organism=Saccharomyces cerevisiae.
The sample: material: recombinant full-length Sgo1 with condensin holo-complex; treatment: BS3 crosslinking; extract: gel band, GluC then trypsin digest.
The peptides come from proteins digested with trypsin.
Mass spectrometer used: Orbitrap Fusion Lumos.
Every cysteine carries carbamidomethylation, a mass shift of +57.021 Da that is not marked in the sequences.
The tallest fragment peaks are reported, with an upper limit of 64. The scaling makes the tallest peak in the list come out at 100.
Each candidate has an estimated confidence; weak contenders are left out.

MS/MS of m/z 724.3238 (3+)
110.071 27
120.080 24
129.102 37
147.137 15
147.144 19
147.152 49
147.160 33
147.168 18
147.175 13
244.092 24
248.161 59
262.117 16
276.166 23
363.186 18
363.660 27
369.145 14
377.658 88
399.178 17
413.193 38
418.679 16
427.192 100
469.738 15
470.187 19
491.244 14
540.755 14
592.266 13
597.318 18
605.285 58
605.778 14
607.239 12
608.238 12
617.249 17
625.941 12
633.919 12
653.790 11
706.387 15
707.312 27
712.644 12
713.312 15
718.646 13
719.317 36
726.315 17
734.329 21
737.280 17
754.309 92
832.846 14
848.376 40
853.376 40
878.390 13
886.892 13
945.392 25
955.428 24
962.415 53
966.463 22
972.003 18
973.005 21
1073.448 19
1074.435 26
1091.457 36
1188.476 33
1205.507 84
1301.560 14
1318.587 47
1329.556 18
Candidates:
#1 FNHSMHVLNENNENQDTK	0.99
Error: -0.1 ppm; Cleavages seen: 14 of 17; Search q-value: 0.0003; Source protein: Negative regulator of sporulation PMD1 (PMD1, P32634); Residues: 189-206; Taxon: Saccharomyces cerevisiae; Neutral mass: 2169.950 Da
Annotated peaks: 110.071 imm(H) | 120.080 imm(F) | 129.102 y1-H2O | 244.092 int(NE) | 248.161 y2 | 262.117 b2 | 363.186 y3 | 369.145 b6-NH3++ | 377.658 b6++ | 399.178 b3 | 418.679 b7-NH3++ | 427.192 b7++ | 491.244 y4 | 540.755 b9++ | 605.285 y5 | 617.249 b5 | 653.790 b11-NH3++ | 718.646 prec-NH3+++ | 719.317 b12++ | 726.315 a6 | 734.329 y6 | 737.280 b6-NH3 | 754.309 b6 | 848.376 y7 | 853.376 b7 | 878.390 y15-NH3++ | 886.892 y15++ | 945.392 y8-NH3 | 955.428 y16++ | 962.415 y8 | 966.463 b8 | 1073.448 y9-H2O | 1074.435 y9-NH3 | 1091.457 y9 | 1188.476 y10-NH3 | 1205.507 y10 | 1301.560 y11-NH3 | 1318.587 y11